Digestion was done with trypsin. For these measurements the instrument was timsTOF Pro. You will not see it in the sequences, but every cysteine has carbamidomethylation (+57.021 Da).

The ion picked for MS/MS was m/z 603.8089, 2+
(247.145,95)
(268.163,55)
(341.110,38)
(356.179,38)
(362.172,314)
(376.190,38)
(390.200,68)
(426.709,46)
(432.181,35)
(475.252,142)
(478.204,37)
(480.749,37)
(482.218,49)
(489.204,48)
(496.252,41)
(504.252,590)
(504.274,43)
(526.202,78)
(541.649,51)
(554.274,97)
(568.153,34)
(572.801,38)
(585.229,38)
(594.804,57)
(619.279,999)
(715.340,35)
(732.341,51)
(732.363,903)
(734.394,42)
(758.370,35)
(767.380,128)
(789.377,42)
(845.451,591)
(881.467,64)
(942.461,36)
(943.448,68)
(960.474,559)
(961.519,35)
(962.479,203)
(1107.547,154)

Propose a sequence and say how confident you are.
VFDLIDNGASR
Match confidence: 0.99
Could also be: n/a

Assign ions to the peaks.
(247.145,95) b2+
(268.163,55) none
(341.110,38) none
(356.179,38) none
(362.172,314) b3+
(376.190,38) int(FDL)
(390.200,68) none
(426.709,46) none
(432.181,35) none
(475.252,142) b4+
(478.204,37) none
(480.749,37) none
(482.218,49) none
(489.204,48) none
(496.252,41) none
(504.252,590) y5+
(504.274,43) none
(526.202,78) none
(541.649,51) none
(554.274,97) y10++
(568.153,34) none
(572.801,38) none
(585.229,38) none
(594.804,57) prec-H2O++
(619.279,999) y6+
(715.340,35) y7-NH3+
(732.341,51) none
(732.363,903) y7+
(734.394,42) none
(758.370,35) none
(767.380,128) none
(789.377,42) none
(845.451,591) y8+
(881.467,64) none
(942.461,36) y9-H2O+
(943.448,68) y9-NH3+
(960.474,559) y9+
(961.519,35) none
(962.479,203) none
(1107.547,154) y10+

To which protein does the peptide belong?
Fe-S cluster assembly protein dre2 (dre2, O74821), residues 23 to 33.

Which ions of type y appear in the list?
y5, y6, y7, y8, y9 and y10.

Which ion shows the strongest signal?
For m/z 619.279, the assignment is y6+: the last 6 residues (DNGASR), charge 1+.

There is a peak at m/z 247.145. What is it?
m/z 247.145, ion b2+, the first 2 residues (VF), charge 1+.